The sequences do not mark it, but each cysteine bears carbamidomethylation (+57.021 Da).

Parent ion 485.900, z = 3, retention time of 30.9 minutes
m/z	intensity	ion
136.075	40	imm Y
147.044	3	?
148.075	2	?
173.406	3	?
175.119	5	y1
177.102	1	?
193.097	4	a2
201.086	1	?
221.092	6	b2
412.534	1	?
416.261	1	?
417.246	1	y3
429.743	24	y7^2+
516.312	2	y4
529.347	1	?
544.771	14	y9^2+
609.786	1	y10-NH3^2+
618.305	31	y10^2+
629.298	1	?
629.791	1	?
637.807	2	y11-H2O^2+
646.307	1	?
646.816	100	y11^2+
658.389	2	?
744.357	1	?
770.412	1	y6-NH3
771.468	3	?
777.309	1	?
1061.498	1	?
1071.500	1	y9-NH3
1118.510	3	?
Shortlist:
1) YGFDDARDVLER - 99%
Mods: none
Theoretical neutral mass: 1454.6790 Da
Matched intensity: 89%
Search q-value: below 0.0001
Protein: Chorismate synthase (aroC, A0A0D8FU65)
Taxon: Ferrimicrobium acidiphilum

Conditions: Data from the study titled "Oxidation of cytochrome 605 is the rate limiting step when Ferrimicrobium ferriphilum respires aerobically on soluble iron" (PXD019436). The sample derives from Ferrimicrobium acidiphilum DSM 19497. The proteins underwent trypsin digestion. Acquisition details: instrument Orbitrap Fusion, fragmentation HCD.